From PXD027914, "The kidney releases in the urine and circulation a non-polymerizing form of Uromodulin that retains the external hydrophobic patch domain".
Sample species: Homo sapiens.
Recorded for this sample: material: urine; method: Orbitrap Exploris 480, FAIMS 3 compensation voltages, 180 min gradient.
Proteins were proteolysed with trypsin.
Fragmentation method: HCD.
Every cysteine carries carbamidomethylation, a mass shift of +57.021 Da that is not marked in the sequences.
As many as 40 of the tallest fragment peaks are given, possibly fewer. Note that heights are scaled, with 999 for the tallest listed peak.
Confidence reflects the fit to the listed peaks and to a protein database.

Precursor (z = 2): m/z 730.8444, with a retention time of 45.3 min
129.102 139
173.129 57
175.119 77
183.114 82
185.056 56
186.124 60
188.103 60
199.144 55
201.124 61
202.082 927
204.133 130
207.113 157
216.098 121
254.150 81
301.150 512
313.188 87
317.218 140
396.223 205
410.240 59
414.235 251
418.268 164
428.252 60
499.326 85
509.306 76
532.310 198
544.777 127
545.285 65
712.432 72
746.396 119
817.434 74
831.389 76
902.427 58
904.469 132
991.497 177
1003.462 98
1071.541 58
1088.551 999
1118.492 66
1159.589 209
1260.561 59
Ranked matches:
* VTAADTAVYYCAR 90%
Calculated monoisotopic mass: 1459.6766 Da
Error: -1.6 ppm
Peptide ends: one end was not made by the enzyme
Stretches of unproven order: V1-T2, V8-A12
Marked peaks:
  1003.462 y8
  183.114 b2-H2O
  254.150 b3-H2O
  175.119 y1
  831.389 y6
  1118.492 y9
  201.124 b2
  1260.561 y11
  902.427 y7
  173.129 a2